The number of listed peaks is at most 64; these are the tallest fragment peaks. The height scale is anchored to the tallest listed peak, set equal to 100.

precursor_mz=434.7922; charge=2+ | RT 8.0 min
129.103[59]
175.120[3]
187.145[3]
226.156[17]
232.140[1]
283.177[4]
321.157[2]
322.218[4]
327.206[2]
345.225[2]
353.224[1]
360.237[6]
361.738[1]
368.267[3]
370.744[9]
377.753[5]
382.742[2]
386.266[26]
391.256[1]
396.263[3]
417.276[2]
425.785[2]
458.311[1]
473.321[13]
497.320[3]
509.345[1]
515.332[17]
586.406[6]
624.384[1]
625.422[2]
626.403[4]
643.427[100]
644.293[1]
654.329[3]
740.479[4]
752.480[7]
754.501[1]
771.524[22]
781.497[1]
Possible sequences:
* PKGILGRK: confident, 99%
PTMs: none; Monoisotopic mass: 867.5654 Da; Backbone bonds with an ion: 6 of 7; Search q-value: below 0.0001
Fragment assignments:
y3+	360.237
y4+	473.321
y5+	586.406
y6+	643.427
y6++	322.218
y7+	771.524
y7++	386.266
b2+	226.156
b3+	283.177
b4+	396.263
b5+	509.345
b7++	361.738
y1-H2O+	129.103
y6-NH3+	626.403
y7-NH3+	754.501
y7-NH3++	377.753
b7-NH3++	353.224
a4+	368.267
prec-H2O++	425.785

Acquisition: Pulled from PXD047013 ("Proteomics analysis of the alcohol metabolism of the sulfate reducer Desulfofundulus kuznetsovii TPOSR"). Sample from Desulfofundulus sp. TPOSR. Conditions of this sample: strain: TPOSR (DSM 110707); genome: GCF_011393055.1; material: cells; treatment: lactate (20 mM) as electron donor; time: mid-exponential phase. The proteins were cleaved with trypsin. Acquisition details: instrument Orbitrap Exploris 480, fragmentation HCD.